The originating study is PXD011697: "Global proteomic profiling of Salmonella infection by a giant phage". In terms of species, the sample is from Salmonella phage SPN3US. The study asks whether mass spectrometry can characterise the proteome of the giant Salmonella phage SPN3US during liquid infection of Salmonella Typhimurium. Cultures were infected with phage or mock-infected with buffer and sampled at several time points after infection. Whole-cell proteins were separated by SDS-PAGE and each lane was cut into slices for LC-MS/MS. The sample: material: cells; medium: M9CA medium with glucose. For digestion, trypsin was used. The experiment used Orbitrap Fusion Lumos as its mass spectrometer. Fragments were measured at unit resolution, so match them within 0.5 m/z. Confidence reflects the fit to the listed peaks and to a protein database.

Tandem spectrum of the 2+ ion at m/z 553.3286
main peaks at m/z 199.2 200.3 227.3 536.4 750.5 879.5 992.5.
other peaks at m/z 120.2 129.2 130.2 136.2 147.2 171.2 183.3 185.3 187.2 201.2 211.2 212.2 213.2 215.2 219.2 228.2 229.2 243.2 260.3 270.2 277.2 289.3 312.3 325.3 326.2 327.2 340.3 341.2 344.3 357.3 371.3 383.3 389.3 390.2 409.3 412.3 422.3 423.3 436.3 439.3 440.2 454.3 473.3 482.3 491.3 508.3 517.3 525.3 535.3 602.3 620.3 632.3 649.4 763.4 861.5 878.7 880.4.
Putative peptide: ILETLFEIK (0.99)
Modifications: none; Theoretical neutral mass: 1104.6431 Da; Error: -0.4 ppm; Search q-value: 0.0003; Neutral mass: 1104.643 Da
Fragment matches: 147.2 y1, 260.3 y2, 389.3 y3, 536.4 y4, 649.4 y5, 325.3 y5++, 750.5 y6, 879.5 y7, 992.5 y8, 227.3 b2, 129.2 y1-H2O, 243.2 y2-NH3, 371.3 y3-H2O, 861.5 y7-H2O, 439.3 b4-H2O, 199.2 a2, 120.2 imm F, 880.4 y7 13C